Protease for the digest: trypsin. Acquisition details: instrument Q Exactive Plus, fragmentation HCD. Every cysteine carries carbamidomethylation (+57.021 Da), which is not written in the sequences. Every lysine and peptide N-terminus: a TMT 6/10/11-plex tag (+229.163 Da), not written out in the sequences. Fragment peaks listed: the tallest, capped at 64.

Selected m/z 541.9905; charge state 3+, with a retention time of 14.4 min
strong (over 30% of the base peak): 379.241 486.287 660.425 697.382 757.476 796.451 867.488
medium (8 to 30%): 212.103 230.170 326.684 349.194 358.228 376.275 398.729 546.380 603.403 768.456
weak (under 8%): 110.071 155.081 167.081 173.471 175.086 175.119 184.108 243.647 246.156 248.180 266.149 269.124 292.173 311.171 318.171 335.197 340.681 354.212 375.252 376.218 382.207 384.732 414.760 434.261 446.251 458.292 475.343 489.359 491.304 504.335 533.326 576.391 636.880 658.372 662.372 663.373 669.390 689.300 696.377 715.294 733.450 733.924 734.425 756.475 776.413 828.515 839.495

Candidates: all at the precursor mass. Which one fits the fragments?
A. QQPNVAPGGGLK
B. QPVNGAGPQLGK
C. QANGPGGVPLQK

It's A: QQPNVAPGGGLK. Ion types: b and y; matched: 14 for A, 6 for B and 4 for C.

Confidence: very high, 99%
Labelled peaks:
757.476 → y6
486.287 → b2
697.382 → b4
660.425 → y5
379.241 → y6²⁺
867.488 → b6
796.451 → b5
376.275 → y1
603.403 → y4
212.103 → internal PN
768.456 → a5
230.170 → tag ion
546.380 → y3
358.228 → b1
155.081 → internal PG
828.515 → y7
489.359 → y2
269.124 → internal PGGG
839.495 → a6
669.390 → a4
382.207 → internal PNVA
184.108 → internal PN-CO
458.292 → a2
414.760 → y7²⁺
311.171 → internal PNV